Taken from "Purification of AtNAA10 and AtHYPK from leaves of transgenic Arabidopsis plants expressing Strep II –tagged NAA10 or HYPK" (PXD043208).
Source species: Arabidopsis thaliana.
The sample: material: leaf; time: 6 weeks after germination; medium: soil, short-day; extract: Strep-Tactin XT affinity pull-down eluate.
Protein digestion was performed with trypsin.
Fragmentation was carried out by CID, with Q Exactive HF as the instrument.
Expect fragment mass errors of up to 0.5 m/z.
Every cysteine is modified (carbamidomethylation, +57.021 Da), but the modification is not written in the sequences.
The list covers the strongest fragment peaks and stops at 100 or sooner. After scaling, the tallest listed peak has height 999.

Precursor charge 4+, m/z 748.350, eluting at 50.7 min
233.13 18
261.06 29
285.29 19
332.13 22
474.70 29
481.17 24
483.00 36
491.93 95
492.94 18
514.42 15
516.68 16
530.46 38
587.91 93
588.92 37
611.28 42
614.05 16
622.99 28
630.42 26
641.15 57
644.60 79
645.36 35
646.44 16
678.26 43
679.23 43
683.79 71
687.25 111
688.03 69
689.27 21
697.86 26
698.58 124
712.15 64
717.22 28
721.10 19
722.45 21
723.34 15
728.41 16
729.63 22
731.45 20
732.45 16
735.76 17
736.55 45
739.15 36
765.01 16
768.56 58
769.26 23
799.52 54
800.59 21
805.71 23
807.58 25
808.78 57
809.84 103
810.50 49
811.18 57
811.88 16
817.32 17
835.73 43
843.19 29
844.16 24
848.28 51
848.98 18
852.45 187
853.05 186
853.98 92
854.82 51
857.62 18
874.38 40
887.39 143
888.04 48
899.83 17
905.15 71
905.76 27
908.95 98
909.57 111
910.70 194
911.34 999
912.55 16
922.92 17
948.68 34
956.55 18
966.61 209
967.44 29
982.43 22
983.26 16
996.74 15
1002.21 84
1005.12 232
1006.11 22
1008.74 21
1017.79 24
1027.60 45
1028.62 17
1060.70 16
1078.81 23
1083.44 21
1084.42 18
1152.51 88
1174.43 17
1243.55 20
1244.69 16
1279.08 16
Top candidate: FLAVEKHYADISEDQFDFHSYCLR (confidence 0.99)
Modified residues: only the fixed ones; Calculated mass: 2989.3705 Da; Stretches of unproven order: F1-L2, V4-H7, S12-D14, Q15-D17, F18-H19, Y21-R24
Interpreted peaks: y4 611.28 | y5 698.58 | y7 982.43 | y7 2+ 491.93 | y13 2+ 852.45 | y14 2+ 908.95 | y15 2+ 966.61 | y16 2+ 1002.21 | y17 2+ 1083.44 | y21 3+ 887.39 | y22 3+ 910.70 | b2 261.06 | b3 332.13 | b10 2+ 587.91 | b14 2+ 809.84 | b17 2+ 1005.12 | y7 M+1 983.26